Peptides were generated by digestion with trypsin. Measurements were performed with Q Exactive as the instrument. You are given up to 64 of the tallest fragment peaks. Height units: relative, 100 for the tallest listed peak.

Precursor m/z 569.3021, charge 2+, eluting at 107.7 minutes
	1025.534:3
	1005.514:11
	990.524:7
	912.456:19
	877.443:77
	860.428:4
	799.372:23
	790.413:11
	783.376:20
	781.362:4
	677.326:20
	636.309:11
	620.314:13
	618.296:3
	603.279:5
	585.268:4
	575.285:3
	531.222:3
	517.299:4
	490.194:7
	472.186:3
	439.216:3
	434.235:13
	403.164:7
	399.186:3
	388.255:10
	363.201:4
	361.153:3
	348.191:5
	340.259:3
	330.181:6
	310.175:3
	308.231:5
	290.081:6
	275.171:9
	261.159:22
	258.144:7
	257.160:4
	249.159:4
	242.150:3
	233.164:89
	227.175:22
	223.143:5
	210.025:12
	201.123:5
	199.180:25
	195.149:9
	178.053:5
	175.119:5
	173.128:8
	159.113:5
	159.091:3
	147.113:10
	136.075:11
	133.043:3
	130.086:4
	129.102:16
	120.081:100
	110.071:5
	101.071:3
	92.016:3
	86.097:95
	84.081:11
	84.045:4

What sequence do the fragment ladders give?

At charge 2+, a precursor m/z of 569.3021 gives a neutral mass of 1136.590 Da.

Reading the y ions from the C-terminus, with water plus a proton (19.018) as the start:
y1 147.113: +128.095 = K
y2 275.171: +128.058 = Q
y3 388.255: +113.084 = L/I
y4 517.299: +129.044 = E
y5 677.326: +160.027 = C(+57.02)
y6 790.413: +113.087 = L/I
y7 877.443: +87.030 = S
y8 990.524: +113.081 = L/I
The gap from the last y ion to the whole peptide (MH+) is 147.07, which corresponds to F

b ladder as read from the N-terminus, with a proton (1.007) as the base:
b2 261.159: +260.152 = a gap (could be F + L/I, in either order)
b3 348.191: +87.032 = S

Sequence matched: FLSLC(cam)ELQK (theoretical mass 1136.590 Da). The mass differences alone cannot distinguish L from I.

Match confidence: high, 99%
Assigned peaks: {"y1": 147.113, "y2": 275.171, "y3": 388.255, "y4": 517.299, "y5": 677.326, "y6": 790.413, "y7": 877.443, "y8": 990.524, "b2": 261.159, "b3": 348.191, "y1-H2O": 129.102, "y1-NH3": 130.086, "y2-H2O": 257.160, "y2-NH3": 258.144, "b3-H2O": 330.181, "a2": 233.164, "int LS-CO": 173.128, "int LS": 201.123, "int LQ": 242.150, "int C(cam)E": 290.081, "int SLC(cam)": 361.153, "int LC(cam)E": 403.164, "int SLC(cam)E": 490.194, "int C(cam)ELQ": 531.222, "immonium E-H2O": 84.045, "immonium K-NH3": 84.081, "immonium L/I": 86.097, "immonium Q": 101.071, "immonium F": 120.081, "immonium C(cam)": 133.043}